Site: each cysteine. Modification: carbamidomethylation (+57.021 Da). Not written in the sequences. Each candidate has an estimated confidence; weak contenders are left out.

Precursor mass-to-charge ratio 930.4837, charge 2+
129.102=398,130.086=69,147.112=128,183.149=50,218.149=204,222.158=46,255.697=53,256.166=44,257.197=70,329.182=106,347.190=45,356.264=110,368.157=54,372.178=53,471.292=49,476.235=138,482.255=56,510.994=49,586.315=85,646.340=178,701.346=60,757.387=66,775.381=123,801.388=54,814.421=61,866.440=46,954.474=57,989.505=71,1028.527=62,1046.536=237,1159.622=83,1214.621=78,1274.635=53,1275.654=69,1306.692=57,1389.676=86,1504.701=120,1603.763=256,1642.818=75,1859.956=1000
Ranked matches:
* KKVDDDLGTIEGLEEAK | 99%
Modified residues: none
Elemental formula: C79H134N20O31
Monoisotopic mass: 1858.9524 Da
Mass error: +0.2 ppm
Share of listed intensity explained: 89%
Cleavages seen: 14 of 16
Taxon: Rattus norvegicus
Residues whose order the peaks leave open: T9-I10, G12-L13
Annotated peaks: 129.10 y1-H2O; 130.09 y1-NH3; 147.11 y1; 218.15 y2; 257.20 b2; 329.18 y3-H2O; 347.19 y3; 356.26 b3; 372.18 int(LEE); 471.29 b4; 476.24 y4; 586.32 b5; 646.34 y6; 701.35 b6; 757.39 b14^2; 775.38 y7; 814.42 b7; 866.44 y16^2; 954.47 b9-H2O; 989.51 y9; 1028.53 y10-H2O; 1046.54 y10; 1159.62 y11; 1214.62 b11; 1274.64 y12; 1389.68 y13; 1504.70 y14; 1603.76 y15; 1642.82 b15; 1859.96 precursor

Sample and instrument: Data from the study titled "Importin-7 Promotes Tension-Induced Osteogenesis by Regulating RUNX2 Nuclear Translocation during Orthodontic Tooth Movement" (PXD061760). The analysed material came from Rattus norvegicus. Sample conditions: material: bone marrow mesenchymal stem cells (lysate); pull-down: anti-IPO7 antibody; extract: immunoprecipitate. Peptides were produced with trypsin as the protease. Spectra from Q Exactive. The software merged each recognised isotope cluster into one peak at charge 1.